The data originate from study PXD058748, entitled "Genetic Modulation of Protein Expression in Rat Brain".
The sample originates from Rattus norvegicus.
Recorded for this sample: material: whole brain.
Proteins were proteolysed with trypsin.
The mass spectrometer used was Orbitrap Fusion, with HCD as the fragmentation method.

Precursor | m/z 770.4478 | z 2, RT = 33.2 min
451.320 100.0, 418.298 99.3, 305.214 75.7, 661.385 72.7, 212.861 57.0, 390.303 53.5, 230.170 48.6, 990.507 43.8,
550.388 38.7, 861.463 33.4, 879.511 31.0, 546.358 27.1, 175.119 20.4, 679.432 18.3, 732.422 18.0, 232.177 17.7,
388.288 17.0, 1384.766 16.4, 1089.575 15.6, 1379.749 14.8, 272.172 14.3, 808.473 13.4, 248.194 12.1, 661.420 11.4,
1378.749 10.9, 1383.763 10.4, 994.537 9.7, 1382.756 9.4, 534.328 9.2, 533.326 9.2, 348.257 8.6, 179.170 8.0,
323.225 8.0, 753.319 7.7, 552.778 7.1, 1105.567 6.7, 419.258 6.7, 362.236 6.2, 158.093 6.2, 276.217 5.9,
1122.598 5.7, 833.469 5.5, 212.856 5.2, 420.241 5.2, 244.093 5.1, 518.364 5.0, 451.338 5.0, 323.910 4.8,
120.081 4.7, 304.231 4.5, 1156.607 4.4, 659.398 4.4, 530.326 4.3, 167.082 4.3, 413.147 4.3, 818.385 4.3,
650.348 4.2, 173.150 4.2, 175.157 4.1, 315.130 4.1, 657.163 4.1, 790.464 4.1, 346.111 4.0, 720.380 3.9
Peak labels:
y1: 451.32
y2: 550.39
y3: 679.43
y4: 808.47
y5: 879.51
y6: 994.54
y7: 1122.60
b1: 418.30
b2: 546.36
b3: 661.39
b4: 732.42
b5: 861.46
b6: 990.51
b7: 1089.58
y3-H2O: 661.42
y4-H2O: 790.46
y7-NH3: 1105.57
a1: 390.30
a2: 518.36
a5: 833.47
internal-QD: 244.09
internal-QDA: 315.13
tag ion: 305.21
Matches:
  (tmtpro)-LQDAEEVK(tmtpro)	99%
PTMs: a TMTpro tag on the N-terminus and a TMTpro tag on K8 | Chemical formula: C55[13C]14H116N12[15N]4O22 | Explained intensity: 63% | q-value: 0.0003 | Protein: Kinesin heavy chain isoform 5C (Kif5c, P56536) | Species: Rattus norvegicus | Order not fixed by the main ion series: none